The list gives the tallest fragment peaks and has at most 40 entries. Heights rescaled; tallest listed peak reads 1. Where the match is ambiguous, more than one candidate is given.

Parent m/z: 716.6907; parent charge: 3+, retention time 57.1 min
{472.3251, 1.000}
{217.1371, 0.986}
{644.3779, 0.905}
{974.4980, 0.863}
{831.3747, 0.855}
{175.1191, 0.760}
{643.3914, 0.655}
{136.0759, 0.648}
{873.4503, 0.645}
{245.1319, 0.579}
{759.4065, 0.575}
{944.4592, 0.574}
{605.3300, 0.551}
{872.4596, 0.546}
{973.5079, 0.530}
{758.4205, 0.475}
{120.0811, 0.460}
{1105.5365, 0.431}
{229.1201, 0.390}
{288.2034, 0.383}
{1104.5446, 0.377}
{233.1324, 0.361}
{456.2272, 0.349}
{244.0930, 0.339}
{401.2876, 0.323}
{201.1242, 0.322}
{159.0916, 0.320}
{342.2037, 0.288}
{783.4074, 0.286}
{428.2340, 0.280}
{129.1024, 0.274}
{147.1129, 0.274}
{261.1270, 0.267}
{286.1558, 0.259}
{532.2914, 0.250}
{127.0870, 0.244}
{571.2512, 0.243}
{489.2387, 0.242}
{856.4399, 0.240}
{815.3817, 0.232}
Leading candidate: M[Oxidation]LLDPMGGIVMTN[Deamidated]DGNAILR (tentative, 40%); M[Oxidation]LLDPMGGIVMTNDGNAILR selected as M+1 (doubtful, 30%); M[Oxidation]LLDPMGGIVMTNDGN[Deamidated]AILR (doubtful, 20%)
From protein: T-complex protein 1 subunit gamma (CCT3, P49368); Location: 49-68; Measured neutral mass: 2147.050 Da
Matched peaks under the best match: 472.3251 [y4]; 974.4980 [y9]; 831.3747 [b8]; 175.1191 [y1]; 643.3914 [y6]; 873.4503 [y8]; 944.4592 [b9]; 758.4205 [y7]; 1105.5365 [y10]; 229.1201 [int LD]; 288.2034 [y2]; 233.1324 [a2]; 456.2272 [int PMGGI]; 401.2876 [y3]; 201.1242 [int LD-CO]; 342.2037 [int LLD]; 261.1270 [b2]; 489.2387 [b4]

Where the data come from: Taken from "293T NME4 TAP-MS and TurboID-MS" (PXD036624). The origin of the sample is Homo sapiens. Conditions of this sample: strain: HEK293T; material: cells; treatment: bait: NME4. Proteolysis was carried out with trypsin. For these measurements the instrument was Q Exactive HF and fragmentation was done by HCD.